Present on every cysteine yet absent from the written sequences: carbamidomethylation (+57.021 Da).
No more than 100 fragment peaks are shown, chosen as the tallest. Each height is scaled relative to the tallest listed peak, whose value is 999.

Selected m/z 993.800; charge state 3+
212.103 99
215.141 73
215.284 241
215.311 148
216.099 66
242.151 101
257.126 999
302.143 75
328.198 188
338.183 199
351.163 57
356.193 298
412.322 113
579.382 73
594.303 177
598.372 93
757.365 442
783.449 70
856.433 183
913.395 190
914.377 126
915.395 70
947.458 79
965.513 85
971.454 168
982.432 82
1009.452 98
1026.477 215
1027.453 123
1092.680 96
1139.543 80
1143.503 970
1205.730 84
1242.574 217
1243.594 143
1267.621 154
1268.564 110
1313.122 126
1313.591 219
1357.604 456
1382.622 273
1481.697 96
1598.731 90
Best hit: ANAVPGNQDLCQILQDVGDDVYQQYR
Probability: 0.90
Elemental formula: C126H195N37O45S | Calculated monoisotopic mass: 2978.3828 Da | Matched intensity: 57% | Cleavages seen: 12 of 25 | Protein's organism: Danio rerio | Residues the ladder does not order: A1-A3, P5-Q12, L14-Q15, G18-D19, Y25-R26
Annotated peaks: int(QI) = 242.15, b3 = 257.13, a4 = 328.20, y2 = 338.18, b4 = 356.19, y4 = 594.30, y5 = 757.37, y6 = 856.43, y7 = 971.45, y9 = 1143.50, y10 = 1242.57, b12 = 1268.56, y11 = 1357.60, y13 = 1598.73

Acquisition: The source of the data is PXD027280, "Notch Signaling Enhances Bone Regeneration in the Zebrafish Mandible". Source species: Danio rerio. Conditions of this sample: material: regenerating mandible tissue. Protease: trypsin. Analysis was carried out on Q Exactive HF. Multiply charged fragments may be listed at their singly charged m/z, since the data were charge-deconvoluted.